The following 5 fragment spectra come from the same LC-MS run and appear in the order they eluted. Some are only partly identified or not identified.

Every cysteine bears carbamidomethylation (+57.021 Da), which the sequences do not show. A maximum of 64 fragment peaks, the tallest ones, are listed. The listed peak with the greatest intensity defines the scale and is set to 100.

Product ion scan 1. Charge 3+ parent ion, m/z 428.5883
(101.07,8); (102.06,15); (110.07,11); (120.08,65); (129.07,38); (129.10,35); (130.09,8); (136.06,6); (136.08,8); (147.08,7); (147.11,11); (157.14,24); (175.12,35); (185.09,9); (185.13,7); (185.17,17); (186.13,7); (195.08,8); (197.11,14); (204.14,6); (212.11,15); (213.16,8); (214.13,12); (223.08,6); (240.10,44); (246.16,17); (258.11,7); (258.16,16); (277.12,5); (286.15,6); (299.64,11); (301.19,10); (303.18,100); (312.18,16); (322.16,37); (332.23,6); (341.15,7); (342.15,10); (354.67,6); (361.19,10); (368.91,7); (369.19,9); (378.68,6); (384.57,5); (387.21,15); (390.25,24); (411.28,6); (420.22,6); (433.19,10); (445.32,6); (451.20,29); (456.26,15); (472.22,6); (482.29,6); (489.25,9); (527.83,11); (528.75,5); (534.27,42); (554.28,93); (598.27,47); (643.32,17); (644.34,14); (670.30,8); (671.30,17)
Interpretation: DPQKLEQLGKK
How sure: weak, 50%
Other possibilities: none found
Peak assignments:
(101.07,8) [none]; (102.06,15) [none]; (110.07,11) [none]; (120.08,65) [none]; (129.07,38) [none]; (129.10,35) [none]; (130.09,8) [y1-NH3+]; (136.06,6) [none]; (136.08,8) [none]; (147.08,7) [none]; (147.11,11) [y1+]; (157.14,24) [none]; (175.12,35) [none]; (185.09,9) [a2+]; (185.13,7) [none]; (185.17,17) [none]; (186.13,7) [none]; (195.08,8) [b2-H2O+]; (197.11,14) [none]; (204.14,6) [none]; (212.11,15) [none]; (213.16,8) [none]; (214.13,12) [none]; (223.08,6) [none]; (240.10,44) [none]; (246.16,17) [none]; (258.11,7) [none]; (258.16,16) [none]; (277.12,5) [none]; (286.15,6) [none]; (299.64,11) [none]; (301.19,10) [none]; (303.18,100) [none]; (312.18,16) [none]; (322.16,37) [none]; (332.23,6) [y3+]; (341.15,7) [none]; (342.15,10) [none]; (354.67,6) [none]; (361.19,10) [none]; (368.91,7) [none]; (369.19,9) [none]; (378.68,6) [none]; (384.57,5) [none]; (387.21,15) [none]; (390.25,24) [none]; (411.28,6) [none]; (420.22,6) [b7++]; (433.19,10) [none]; (445.32,6) [y4+]; (451.20,29) [none]; (456.26,15) [none]; (472.22,6) [none]; (482.29,6) [none]; (489.25,9) [none]; (527.83,11) [none]; (528.75,5) [none]; (534.27,42) [none]; (554.28,93) [none]; (598.27,47) [none]; (643.32,17) [none]; (644.34,14) [none]; (670.30,8) [none]; (671.30,17) [none]

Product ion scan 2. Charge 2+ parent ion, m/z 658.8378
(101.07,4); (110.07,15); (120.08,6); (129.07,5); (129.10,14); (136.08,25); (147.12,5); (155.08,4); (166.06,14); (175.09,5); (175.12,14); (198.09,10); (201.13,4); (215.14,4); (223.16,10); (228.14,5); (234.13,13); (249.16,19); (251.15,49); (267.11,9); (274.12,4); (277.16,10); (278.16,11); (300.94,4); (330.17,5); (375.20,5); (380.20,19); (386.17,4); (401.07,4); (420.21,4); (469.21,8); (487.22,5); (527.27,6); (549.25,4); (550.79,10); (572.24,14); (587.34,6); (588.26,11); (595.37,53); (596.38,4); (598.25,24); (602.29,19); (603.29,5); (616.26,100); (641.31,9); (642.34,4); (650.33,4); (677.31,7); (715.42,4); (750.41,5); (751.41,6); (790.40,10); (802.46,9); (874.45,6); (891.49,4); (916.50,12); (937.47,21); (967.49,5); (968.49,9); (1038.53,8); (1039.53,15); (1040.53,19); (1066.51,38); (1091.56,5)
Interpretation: LHEFIQEMNR
How sure: strong, 90%
Other possibilities: none found
Molecular formula: C57H89N17O17S
Bond coverage: 8 of 9
Peak assignments:
(101.07,4) [Imm-Q]; (110.07,15) [Imm-H]; (120.08,6) [Imm-F]; (129.07,5) [none]; (129.10,14) [none]; (136.08,25) [none]; (147.12,5) [none]; (155.08,4) [none]; (166.06,14) [none]; (175.09,5) [none]; (175.12,14) [y1+]; (198.09,10) [none]; (201.13,4) [none]; (215.14,4) [none]; (223.16,10) [a2+]; (228.14,5) [none]; (234.13,13) [none]; (249.16,19) [none]; (251.15,49) [b2+]; (267.11,9) [none]; (274.12,4) [none]; (277.16,10) [none]; (278.16,11) [none]; (300.94,4) [none]; (330.17,5) [none]; (375.20,5) [none]; (380.20,19) [b3+]; (386.17,4) [none]; (401.07,4) [none]; (420.21,4) [y3+]; (469.21,8) [none]; (487.22,5) [none]; (527.27,6) [b4+]; (549.25,4) [y4+]; (550.79,10) [none]; (572.24,14) [none]; (587.34,6) [none]; (588.26,11) [none]; (595.37,53) [none]; (596.38,4) [none]; (598.25,24) [none]; (602.29,19) [y9++]; (603.29,5) [none]; (616.26,100) [none]; (641.31,9) [none]; (642.34,4) [none]; (650.33,4) [none]; (677.31,7) [y5+]; (715.42,4) [none]; (750.41,5) [b6-H2O+]; (751.41,6) [none]; (790.40,10) [y6+]; (802.46,9) [none]; (874.45,6) [none]; (891.49,4) [none]; (916.50,12) [none]; (937.47,21) [y7+]; (967.49,5) [none]; (968.49,9) [none]; (1038.53,8) [none]; (1039.53,15) [none]; (1040.53,19) [none]; (1066.51,38) [y8+]; (1091.56,5) [none]

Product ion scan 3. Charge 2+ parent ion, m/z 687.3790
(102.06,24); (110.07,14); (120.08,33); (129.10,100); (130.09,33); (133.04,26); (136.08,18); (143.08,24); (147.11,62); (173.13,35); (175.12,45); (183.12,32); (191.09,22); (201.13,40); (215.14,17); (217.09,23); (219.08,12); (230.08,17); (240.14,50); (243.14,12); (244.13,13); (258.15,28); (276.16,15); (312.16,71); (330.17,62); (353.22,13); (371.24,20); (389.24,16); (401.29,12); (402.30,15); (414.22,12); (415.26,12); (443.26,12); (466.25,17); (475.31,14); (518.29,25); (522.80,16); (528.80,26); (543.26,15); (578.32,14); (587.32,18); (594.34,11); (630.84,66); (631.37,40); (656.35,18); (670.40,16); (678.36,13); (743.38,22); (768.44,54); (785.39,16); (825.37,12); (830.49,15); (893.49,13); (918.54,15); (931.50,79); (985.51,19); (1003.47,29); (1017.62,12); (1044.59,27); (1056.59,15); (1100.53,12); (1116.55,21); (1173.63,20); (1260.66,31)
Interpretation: ISEIYHIELEK
How sure: very strong, 99%
Other possibilities: none found
Molecular formula: C63H100N14O20
Bond coverage: 10 of 10
From protein: Putative transcriptional regulator (MarR family) (BTBSAS_280001, A0A1D2LNV3)
Organism: Brochothrix thermosphacta
Peak assignments:
(102.06,24) [Imm-E]; (110.07,14) [Imm-H]; (120.08,33) [none]; (129.10,100) [y1-H2O+]; (130.09,33) [y1-NH3+]; (133.04,26) [none]; (136.08,18) [Imm-Y]; (143.08,24) [none]; (147.11,62) [y1+]; (173.13,35) [a2+]; (175.12,45) [none]; (183.12,32) [b2-H2O+]; (191.09,22) [none]; (201.13,40) [b2+]; (215.14,17) [internal-EI-CO]; (217.09,23) [internal-SE]; (219.08,12) [none]; (230.08,17) [none]; (240.14,50) [none]; (243.14,12) [internal-EI]; (244.13,13) [none]; (258.15,28) [y2-H2O+]; (276.16,15) [y2+]; (312.16,71) [b3-H2O+]; (330.17,62) [b3+]; (353.22,13) [none]; (371.24,20) [y3-H2O+]; (389.24,16) [y3+]; (401.29,12) [none]; (402.30,15) [none]; (414.22,12) [internal-IYH]; (415.26,12) [a4+]; (443.26,12) [b4+]; (466.25,17) [y7++]; (475.31,14) [none]; (518.29,25) [y4+]; (522.80,16) [y8++]; (528.80,26) [none]; (543.26,15) [internal-EIYH]; (578.32,14) [y9-H2O++]; (587.32,18) [y9++]; (594.34,11) [none]; (630.84,66) [y10++]; (631.37,40) [none]; (656.35,18) [none]; (670.40,16) [none]; (678.36,13) [none]; (743.38,22) [b6+]; (768.44,54) [y6+]; (785.39,16) [none]; (825.37,12) [none]; (830.49,15) [none]; (893.49,13) [none]; (918.54,15) [none]; (931.50,79) [y7+]; (985.51,19) [b8+]; (1003.47,29) [none]; (1017.62,12) [none]; (1044.59,27) [y8+]; (1056.59,15) [none]; (1100.53,12) [none]; (1116.55,21) [none]; (1173.63,20) [y9+]; (1260.66,31) [y10+]

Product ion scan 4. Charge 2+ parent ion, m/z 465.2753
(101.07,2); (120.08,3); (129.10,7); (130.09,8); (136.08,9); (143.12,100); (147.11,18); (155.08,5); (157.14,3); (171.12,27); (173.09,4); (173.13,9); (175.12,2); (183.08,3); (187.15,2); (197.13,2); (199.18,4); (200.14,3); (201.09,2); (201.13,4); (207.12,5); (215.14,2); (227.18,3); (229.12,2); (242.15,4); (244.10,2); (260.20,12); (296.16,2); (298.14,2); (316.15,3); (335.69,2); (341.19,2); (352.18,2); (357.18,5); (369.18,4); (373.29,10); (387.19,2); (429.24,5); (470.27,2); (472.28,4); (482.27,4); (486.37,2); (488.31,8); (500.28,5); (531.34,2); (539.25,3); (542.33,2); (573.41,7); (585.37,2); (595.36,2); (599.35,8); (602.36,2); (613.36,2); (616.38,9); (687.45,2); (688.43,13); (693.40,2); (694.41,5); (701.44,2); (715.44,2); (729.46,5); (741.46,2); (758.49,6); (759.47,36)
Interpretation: EALQDIIK
How sure: very strong, 99%
Other possibilities: none found
Molecular formula: C41H72N10O14
Bond coverage: 6 of 7
From protein: DNA polymerase III PolC-type (polC, A0A1D2JQL0)
Organism: Brochothrix thermosphacta
Peak assignments:
(101.07,2) [Imm-Q]; (120.08,3) [none]; (129.10,7) [y1-H2O+]; (130.09,8) [y1-NH3+]; (136.08,9) [none]; (143.12,100) [none]; (147.11,18) [y1+]; (155.08,5) [none]; (157.14,3) [none]; (171.12,27) [none]; (173.09,4) [a2+]; (173.13,9) [none]; (175.12,2) [none]; (183.08,3) [b2-H2O+]; (187.15,2) [none]; (197.13,2) [none]; (199.18,4) [none]; (200.14,3) [none]; (201.09,2) [b2+]; (201.13,4) [none]; (207.12,5) [none]; (215.14,2) [none]; (227.18,3) [none]; (229.12,2) [none]; (242.15,4) [none]; (244.10,2) [none]; (260.20,12) [y2+]; (296.16,2) [b3-H2O+]; (298.14,2) [none]; (316.15,3) [none]; (335.69,2) [none]; (341.19,2) [none]; (352.18,2) [none]; (357.18,5) [internal-LQD]; (369.18,4) [none]; (373.29,10) [y3+]; (387.19,2) [none]; (429.24,5) [none]; (470.27,2) [internal-LQDI]; (472.28,4) [none]; (482.27,4) [none]; (486.37,2) [none]; (488.31,8) [y4+]; (500.28,5) [none]; (531.34,2) [none]; (539.25,3) [b5-H2O+]; (542.33,2) [none]; (573.41,7) [none]; (585.37,2) [none]; (595.36,2) [none]; (599.35,8) [y5-NH3+]; (602.36,2) [none]; (613.36,2) [none]; (616.38,9) [y5+]; (687.45,2) [none]; (688.43,13) [none]; (693.40,2) [none]; (694.41,5) [none]; (701.44,2) [none]; (715.44,2) [none]; (729.46,5) [y6+]; (741.46,2) [none]; (758.49,6) [none]; (759.47,36) [none]

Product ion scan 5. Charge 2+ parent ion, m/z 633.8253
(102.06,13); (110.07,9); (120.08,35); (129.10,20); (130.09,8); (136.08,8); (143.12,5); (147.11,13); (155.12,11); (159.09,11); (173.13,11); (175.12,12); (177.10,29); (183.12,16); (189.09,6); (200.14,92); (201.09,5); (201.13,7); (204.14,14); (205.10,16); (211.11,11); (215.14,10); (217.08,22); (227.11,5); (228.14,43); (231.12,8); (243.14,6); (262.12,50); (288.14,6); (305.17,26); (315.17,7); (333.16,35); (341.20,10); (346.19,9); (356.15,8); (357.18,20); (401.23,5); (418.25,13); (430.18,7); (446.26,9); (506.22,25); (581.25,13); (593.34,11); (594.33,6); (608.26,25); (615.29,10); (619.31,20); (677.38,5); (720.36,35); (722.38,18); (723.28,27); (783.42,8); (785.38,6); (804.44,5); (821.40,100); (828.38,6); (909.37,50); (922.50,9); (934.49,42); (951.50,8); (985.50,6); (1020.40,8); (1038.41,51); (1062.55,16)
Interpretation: GFGAITTLCGGGR
How sure: very strong, 99%
Other possibilities: none found
Molecular formula: C53H87N17O17S
Bond coverage: 9 of 12
From protein: Histidine--tRNA ligase (hisS, A0A1D2L7L8)
Organism: Brochothrix thermosphacta
Peak assignments:
(102.06,13) [none]; (110.07,9) [none]; (120.08,35) [Imm-F]; (129.10,20) [none]; (130.09,8) [none]; (136.08,8) [none]; (143.12,5) [none]; (147.11,13) [none]; (155.12,11) [none]; (159.09,11) [none]; (173.13,11) [none]; (175.12,12) [y1+]; (177.10,29) [a2+]; (183.12,16) [none]; (189.09,6) [none]; (200.14,92) [none]; (201.09,5) [none]; (201.13,7) [none]; (204.14,14) [none]; (205.10,16) [b2+]; (211.11,11) [none]; (215.14,10) [none]; (217.08,22) [none]; (227.11,5) [none]; (228.14,43) [none]; (231.12,8) [none]; (243.14,6) [none]; (262.12,50) [b3+]; (288.14,6) [none]; (305.17,26) [a4+]; (315.17,7) [none]; (333.16,35) [b4+]; (341.20,10) [none]; (346.19,9) [y4+]; (356.15,8) [none]; (357.18,20) [none]; (401.23,5) [none]; (418.25,13) [none]; (430.18,7) [none]; (446.26,9) [none]; (506.22,25) [y5+]; (581.25,13) [none]; (593.34,11) [none]; (594.33,6) [none]; (608.26,25) [none]; (615.29,10) [none]; (619.31,20) [y6+]; (677.38,5) [none]; (720.36,35) [y7+]; (722.38,18) [none]; (723.28,27) [none]; (783.42,8) [none]; (785.38,6) [none]; (804.44,5) [none]; (821.40,100) [y8+]; (828.38,6) [none]; (909.37,50) [none]; (922.50,9) [none]; (934.49,42) [y9+]; (951.50,8) [none]; (985.50,6) [none]; (1020.40,8) [none]; (1038.41,51) [none]; (1062.55,16) [y11+]

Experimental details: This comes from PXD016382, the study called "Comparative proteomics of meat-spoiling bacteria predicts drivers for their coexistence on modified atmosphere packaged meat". Experimental condition: material: bacterial cells; medium: meat simulation medium; time: exponential growth phase. The proteins underwent trypsin digestion. Acquisition: HCD on Q Exactive HF-X.